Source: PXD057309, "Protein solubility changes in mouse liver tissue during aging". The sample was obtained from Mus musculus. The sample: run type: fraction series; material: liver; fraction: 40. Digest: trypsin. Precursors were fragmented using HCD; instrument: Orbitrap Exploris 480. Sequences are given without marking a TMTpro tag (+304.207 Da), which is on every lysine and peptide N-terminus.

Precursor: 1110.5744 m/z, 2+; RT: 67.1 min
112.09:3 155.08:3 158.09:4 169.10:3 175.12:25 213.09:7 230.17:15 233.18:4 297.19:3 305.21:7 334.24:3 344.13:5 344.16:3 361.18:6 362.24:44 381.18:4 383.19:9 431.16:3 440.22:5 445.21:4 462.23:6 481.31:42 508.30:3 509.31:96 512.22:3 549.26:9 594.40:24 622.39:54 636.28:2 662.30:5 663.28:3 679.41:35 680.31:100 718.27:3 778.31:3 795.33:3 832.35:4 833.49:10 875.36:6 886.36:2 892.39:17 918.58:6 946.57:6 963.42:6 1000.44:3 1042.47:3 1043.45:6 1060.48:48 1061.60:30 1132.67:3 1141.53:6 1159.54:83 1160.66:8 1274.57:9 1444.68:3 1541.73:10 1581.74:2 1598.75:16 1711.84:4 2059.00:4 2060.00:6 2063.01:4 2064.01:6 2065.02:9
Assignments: y6 = 680.31; b2 = 509.31; y11 = 1159.54; b3 = 622.39; y10 = 1060.48; b1 = 362.24; a2 = 481.31; b4 = 679.41; b8 = 1061.60; y1 = 175.12; a3 = 594.40; y8 = 892.39; y16 = 1598.75; y15 = 1541.73; b6 = 833.49; y12 = 1274.57; int. PGID = 383.19; y5 = 549.26; b9 = 1160.66; tag ion = 305.21; int. PD = 213.09; y10-NH3 = 1043.45; a7 = 918.58; y4 = 462.23; y11-H2O = 1141.53; y3 = 361.18; y8-NH3 = 875.36; b7 = 946.57; y9 = 963.42; y6-H2O = 662.30; int. PDM = 344.13; int. PAPD = 381.18; y4-NH3 = 445.21; y1-NH3 = 158.09; y17 = 1711.84; a1 = 334.24; y3-NH3 = 344.16; y7-NH3 = 778.31; int. PA = 169.10; int. PAPDM = 512.22; int. PDMS = 431.16; imm. R-NH3 = 112.09; y14 = 1444.68; y6-NH3 = 663.28; int. GP = 155.08; y7 = 795.33; y10-H2O = 1042.47; a9 = 1132.67; y16-NH3 = 1581.74
Top hit: GFIGPGIDVPAPDMSTGER
Match confidence: secure
Chemical formula: C91[13C]7H155N23[15N]2O31S
Calculated mass: 2219.1217 Da
Precursor error: +5.6 ppm
Matched intensity: 92%
Backbone bonds with an ion: 17 of 18
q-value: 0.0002
Protein match: Glutamate dehydrogenase 1, mitochondrial (Glud1, P26443)
Residues: 213-231
Organism: Mus musculus
Observed mass: 2219.134 Da
Stretches of unproven order: G17-E18